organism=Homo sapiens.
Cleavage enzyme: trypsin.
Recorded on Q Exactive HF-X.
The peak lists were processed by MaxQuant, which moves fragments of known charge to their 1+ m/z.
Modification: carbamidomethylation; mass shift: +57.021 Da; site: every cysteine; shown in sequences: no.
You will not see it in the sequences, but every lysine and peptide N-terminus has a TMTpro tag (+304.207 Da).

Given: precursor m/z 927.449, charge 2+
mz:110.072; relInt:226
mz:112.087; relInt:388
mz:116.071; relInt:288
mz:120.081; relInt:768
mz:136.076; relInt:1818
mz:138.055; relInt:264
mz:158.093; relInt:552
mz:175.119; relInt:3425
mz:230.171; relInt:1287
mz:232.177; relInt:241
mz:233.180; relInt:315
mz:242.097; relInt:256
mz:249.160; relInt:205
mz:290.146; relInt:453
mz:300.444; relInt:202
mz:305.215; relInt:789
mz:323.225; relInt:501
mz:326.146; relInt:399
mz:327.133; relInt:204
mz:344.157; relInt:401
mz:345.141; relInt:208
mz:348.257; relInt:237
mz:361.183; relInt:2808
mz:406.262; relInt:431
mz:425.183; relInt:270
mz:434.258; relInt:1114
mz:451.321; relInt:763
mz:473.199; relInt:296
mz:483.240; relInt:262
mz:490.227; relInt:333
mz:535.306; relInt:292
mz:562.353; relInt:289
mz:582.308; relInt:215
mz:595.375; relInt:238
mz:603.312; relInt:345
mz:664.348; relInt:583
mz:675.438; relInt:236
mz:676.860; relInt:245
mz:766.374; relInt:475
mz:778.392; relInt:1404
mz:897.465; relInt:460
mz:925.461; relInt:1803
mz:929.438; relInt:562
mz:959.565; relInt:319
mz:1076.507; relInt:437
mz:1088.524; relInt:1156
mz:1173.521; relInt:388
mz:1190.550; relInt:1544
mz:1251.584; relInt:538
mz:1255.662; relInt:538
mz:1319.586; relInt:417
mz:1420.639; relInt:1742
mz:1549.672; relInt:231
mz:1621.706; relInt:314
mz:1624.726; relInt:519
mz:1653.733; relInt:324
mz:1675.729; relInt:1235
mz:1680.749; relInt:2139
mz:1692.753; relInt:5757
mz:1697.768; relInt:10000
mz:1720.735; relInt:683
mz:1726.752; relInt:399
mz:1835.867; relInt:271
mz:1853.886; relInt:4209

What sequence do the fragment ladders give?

For precursor m/z 927.449 and charge 2+: neutral mass 1852.883 Da.

y series, read from the C-terminus, beginning at water plus a proton (19.018):
y1 175.119: +156.101 = R
y? 361.183: +186.064 = a gap (could be W, or A + D, or E + G, in either order)
y? 490.227: +129.044 = E
y? 603.312: +113.085 = L/I
y? 766.374: +163.062 = Y
y? 929.438: +163.064 = Y
y? 1076.507: +147.069 = F
y? 1190.550: +114.043 = N
y? 1319.586: +129.036 = E
y? 1420.639: +101.053 = T
Whole peptide (MH+) minus the last y ion: 433.25 = E with the terminal +304.21

b-ion series, N-terminus onward, starting at 1.007 (a proton):
b1 434.258: +433.251 = E with the terminal +304.21
b2 535.306: +101.048 = T
b3 664.348: +129.042 = E
b4 778.392: +114.044 = N
b5 925.461: +147.069 = F
b6 1088.524: +163.063 = Y
b7 1251.584: +163.060 = Y

Combined: ETENFYYLE[186.064]R. These steps give only the mass of each gap. Read L as L or I.

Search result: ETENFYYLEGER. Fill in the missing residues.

186.064 = GE (calculated 186.064)
The peptide's calculated mass is 1852.880 Da.

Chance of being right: 0.99
Peak labels: 112.087: Imm-R-NH3, 120.081: Imm-F, 136.076: Imm-Y, 158.093: y1-NH3, 175.119: y1, 305.215: whole tag, 327.133: internal TEN-H2O, 344.157: y3-NH3, 345.141: internal TEN, 361.183: y3, 406.262: a1, 425.183: internal NFY, 434.258: b1, 473.199: y4-NH3, 490.227: y4, 535.306: b2, 603.312: y5, 664.348: b3, 766.374: y6, 778.392: b4, 897.465: a5, 925.461: b5, 929.438: y7, 1076.507: y8, 1088.524: b6, 1173.521: y9-NH3, 1190.550: y9, 1251.584: b7, 1319.586: y10, 1420.639: y11, 1853.886: parent